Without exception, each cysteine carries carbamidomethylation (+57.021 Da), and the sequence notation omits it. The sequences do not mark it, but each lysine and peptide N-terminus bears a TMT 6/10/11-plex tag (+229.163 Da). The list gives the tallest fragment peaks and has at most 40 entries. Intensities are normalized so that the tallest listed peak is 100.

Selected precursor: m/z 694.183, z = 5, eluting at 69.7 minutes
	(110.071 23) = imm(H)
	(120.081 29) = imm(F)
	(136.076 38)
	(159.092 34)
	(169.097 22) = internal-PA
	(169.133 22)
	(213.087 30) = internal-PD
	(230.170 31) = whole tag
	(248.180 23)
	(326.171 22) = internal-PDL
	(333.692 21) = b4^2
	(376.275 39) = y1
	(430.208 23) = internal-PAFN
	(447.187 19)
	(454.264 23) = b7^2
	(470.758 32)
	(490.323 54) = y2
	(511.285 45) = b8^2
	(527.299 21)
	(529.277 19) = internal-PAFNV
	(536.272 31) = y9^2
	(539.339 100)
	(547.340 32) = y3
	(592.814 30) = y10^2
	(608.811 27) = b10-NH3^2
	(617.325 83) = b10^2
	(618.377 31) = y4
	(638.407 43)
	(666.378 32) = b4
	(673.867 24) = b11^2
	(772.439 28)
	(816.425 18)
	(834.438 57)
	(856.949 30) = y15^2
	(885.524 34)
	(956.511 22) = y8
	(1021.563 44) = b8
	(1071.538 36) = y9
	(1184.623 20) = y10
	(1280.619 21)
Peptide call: HIADLAGNPDLVLPVPAFNVIN[+0.9840]GGSHAGNK (probable, 90%)
Mods: deamidation on N22
Formula: C150[13C]8H250N40[15N]2O45
Calculated monoisotopic mass: 3465.8774 Da
Intensity explained: 63%
Neutral mass: 3465.879 Da

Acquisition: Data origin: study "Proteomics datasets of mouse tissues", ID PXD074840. Taxonomy: Mus musculus. The sample: strain: C57BL/6N; sex: male and female mixed in TMT set. Proteins were cut into peptides with trypsin. The mass spectrometer used was Orbitrap Exploris 240, with HCD as the fragmentation method.